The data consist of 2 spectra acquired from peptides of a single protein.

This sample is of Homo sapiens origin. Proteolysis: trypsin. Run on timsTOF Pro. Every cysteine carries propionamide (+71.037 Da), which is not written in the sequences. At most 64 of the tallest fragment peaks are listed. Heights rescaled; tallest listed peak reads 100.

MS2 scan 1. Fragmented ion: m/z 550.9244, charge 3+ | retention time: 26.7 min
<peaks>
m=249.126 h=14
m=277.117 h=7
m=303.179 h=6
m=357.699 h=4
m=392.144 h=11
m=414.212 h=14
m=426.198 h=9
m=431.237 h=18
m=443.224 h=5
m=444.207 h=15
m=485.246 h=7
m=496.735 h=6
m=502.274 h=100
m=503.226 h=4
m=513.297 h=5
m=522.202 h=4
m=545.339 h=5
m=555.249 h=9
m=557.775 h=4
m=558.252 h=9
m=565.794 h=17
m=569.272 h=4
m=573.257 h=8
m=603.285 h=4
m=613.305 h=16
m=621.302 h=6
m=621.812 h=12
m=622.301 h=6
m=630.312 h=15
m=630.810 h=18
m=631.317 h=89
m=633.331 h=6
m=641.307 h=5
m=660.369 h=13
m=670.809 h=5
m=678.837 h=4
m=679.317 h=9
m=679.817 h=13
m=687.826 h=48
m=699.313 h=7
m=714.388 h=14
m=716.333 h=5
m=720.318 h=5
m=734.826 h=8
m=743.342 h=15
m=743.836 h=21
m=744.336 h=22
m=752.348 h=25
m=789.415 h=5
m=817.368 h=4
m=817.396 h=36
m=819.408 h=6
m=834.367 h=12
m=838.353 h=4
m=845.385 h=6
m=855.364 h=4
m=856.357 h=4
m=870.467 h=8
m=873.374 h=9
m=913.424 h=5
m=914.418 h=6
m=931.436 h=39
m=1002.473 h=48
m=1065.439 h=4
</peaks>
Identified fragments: 502.274 -> y4, 631.317 -> y5, 1002.473 -> y8, 687.826 -> y11++, 931.436 -> y7, 817.396 -> y6, 752.348 -> y12++, 744.336 -> y12-NH3++ isotope, 743.836 -> y12-NH3++, 630.810 -> y10++ isotope, 431.237 -> y3, 565.794 -> y9++, 613.305 -> y5-H2O, 444.207 -> internal-DEKA, 630.312 -> y10++, 743.342 -> y12-H2O++, 414.212 -> y3-NH3, 249.126 -> a2, 679.817 -> y11-NH3++ isotope, 834.367 -> b7, 392.144 -> b3, 679.317 -> y11-NH3++, 277.117 -> b2, 485.246 -> y4-NH3, 303.179 -> y2, 914.418 -> y7-NH3, 621.302 -> y10-H2O++, 720.318 -> b6, 443.224 -> internal-EKAN, 913.424 -> y7-H2O
Candidate: FEDEKANWEAQQR
Posterior probability: 0.99
Also possible: none found

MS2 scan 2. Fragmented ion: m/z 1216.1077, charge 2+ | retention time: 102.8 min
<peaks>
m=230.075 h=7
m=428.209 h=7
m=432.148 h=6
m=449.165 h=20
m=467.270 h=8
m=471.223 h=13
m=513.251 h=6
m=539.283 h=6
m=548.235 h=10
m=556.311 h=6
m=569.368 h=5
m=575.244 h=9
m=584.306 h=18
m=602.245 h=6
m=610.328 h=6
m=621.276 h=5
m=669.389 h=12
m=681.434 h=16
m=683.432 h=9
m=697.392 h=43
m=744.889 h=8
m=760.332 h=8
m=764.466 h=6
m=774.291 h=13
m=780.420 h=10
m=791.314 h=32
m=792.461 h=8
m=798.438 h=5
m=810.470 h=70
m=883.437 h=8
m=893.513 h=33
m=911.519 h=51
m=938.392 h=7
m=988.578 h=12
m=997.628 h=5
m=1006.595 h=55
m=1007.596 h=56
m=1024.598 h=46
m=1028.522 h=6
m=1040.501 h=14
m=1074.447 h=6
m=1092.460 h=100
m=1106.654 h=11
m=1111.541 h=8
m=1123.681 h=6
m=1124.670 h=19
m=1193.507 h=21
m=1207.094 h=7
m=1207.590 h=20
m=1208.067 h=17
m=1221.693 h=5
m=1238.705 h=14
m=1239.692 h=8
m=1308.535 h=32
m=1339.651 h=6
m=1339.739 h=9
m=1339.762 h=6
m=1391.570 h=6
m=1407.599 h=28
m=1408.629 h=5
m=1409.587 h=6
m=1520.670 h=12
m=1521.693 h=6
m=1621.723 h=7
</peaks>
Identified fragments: 1092.460 -> y11, 810.470 -> b8, 1007.596 -> b10-NH3, 1006.595 -> b10-H2O, 911.519 -> b9, 1024.598 -> b10, 697.392 -> b7, 893.513 -> b9-H2O, 1308.535 -> y13, 791.314 -> y8, 1407.599 -> y14, 1193.507 -> y12, 449.165 -> y4, 1207.590 -> prec-NH3++, 584.306 -> b6, 1238.705 -> b12, 471.223 -> b5, 774.291 -> y8-NH3, 669.389 -> a7, 1520.670 -> y15, 1106.654 -> b11-NH3, 548.235 -> y5, 1339.739 -> b13, 792.461 -> b8-H2O, 1621.723 -> y16, 1207.094 -> prec-H2O++, 230.075 -> internal-DN, 938.392 -> y9, 1123.681 -> b11, 602.245 -> y6-NH3, 1074.447 -> y11-H2O, 556.311 -> a6, 1221.693 -> b12-NH3
Candidate: EGGVQLLLTIVDTPGFGDAVDNSN
Posterior probability: 0.98
Also possible: none found

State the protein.
Septin-7 (SEPTIN7, Q16181).

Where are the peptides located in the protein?
EGGVQLLLTIVDTPGFGDAVDNSN (102-125), FEDEKANWEAQQR (404-416).

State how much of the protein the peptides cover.
The peptides cover 37 of the 437 residues, i.e. 8%.